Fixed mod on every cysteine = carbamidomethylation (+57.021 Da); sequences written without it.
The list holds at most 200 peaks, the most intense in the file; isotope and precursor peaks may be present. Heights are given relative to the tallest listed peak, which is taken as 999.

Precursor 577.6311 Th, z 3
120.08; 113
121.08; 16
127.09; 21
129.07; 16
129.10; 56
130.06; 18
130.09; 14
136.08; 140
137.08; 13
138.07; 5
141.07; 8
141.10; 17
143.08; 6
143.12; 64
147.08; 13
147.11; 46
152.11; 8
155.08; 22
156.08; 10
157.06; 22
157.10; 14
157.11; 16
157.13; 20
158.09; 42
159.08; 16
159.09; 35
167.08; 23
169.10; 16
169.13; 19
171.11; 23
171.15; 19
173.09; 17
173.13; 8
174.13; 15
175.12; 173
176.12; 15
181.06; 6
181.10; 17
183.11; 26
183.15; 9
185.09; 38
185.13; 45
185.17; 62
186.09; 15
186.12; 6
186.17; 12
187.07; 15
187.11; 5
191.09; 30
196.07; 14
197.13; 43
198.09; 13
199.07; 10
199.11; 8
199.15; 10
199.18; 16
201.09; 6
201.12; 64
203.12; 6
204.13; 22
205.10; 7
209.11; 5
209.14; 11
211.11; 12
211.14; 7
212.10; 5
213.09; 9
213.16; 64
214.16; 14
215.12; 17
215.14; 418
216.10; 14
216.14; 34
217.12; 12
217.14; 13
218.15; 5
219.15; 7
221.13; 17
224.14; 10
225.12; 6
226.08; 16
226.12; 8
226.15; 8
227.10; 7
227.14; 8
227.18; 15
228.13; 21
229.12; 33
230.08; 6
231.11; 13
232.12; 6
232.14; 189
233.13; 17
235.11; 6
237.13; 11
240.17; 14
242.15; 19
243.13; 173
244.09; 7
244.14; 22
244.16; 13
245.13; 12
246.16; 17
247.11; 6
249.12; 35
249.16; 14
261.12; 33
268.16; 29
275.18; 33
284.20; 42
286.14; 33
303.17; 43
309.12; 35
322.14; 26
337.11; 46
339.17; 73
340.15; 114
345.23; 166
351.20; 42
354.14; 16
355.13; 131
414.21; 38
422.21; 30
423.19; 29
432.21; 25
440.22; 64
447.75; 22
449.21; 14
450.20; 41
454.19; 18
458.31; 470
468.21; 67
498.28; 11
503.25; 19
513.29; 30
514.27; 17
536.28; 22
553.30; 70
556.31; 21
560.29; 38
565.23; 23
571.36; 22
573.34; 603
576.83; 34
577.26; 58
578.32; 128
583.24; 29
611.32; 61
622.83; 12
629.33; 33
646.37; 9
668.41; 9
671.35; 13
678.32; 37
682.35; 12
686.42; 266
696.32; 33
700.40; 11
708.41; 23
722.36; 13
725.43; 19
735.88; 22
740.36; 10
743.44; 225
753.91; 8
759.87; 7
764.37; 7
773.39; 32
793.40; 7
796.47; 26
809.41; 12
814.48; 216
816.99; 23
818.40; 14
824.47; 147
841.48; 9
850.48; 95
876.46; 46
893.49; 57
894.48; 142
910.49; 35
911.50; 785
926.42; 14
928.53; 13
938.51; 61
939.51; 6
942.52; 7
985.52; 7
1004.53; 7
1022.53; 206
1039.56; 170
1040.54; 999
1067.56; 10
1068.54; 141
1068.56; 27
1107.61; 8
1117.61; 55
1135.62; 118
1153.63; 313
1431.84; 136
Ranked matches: {"LYHVITTYEPYFGK": "probable, 90%"}
Modified residues: none; Elemental formula: C85H119N17O22; Calculated mass: 1729.8716 Da; Precursor mass error: -0.1 ppm; Explained intensity: 7%; From protein: Phosphatidylglycerol--prolipoprotein diacylglyceryl transferase (lgt, A0ABY3Z8F6); Protein positions: 70-83; Neutral mass: 1729.871 Da; Order taken from the database: Y2-H3, I5-Y8
Explained peaks: 147.11 is y1, 204.13 is y2, 351.20 is y3, 514.27 is y4, 611.32 is y5, 740.36 is y6, 809.41 is y13^2, 414.21 is b3, 513.29 is b4, 764.37 is b12^2, 129.10 is y1-H2O, 130.09 is y1-NH3, 186.12 is y2-H2O, 187.11 is y2-NH3, 249.12 is y4-NH3^2, 722.36 is y6-H2O, 249.16 is a2, 120.08 is immonium F, 136.08 is immonium Y, 121.08 is immonium F M+1, 137.08 is immonium Y M+1

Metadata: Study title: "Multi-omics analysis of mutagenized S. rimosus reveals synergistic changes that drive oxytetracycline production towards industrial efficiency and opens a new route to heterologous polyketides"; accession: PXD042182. This one is from Streptomyces rimosus subsp. rimosus. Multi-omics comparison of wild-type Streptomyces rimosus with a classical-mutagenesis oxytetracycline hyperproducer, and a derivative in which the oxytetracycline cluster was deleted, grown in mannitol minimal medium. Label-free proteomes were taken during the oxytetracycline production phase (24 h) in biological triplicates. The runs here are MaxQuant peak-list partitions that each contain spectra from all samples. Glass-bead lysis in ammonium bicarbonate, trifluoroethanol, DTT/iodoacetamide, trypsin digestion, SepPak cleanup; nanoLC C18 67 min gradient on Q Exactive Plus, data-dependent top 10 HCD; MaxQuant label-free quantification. Conditions of this sample: material: cells. The sample was digested using trypsin. These are deconvoluted peaks, so an ion of higher charge, the precursor included, can appear at its 1+ m/z.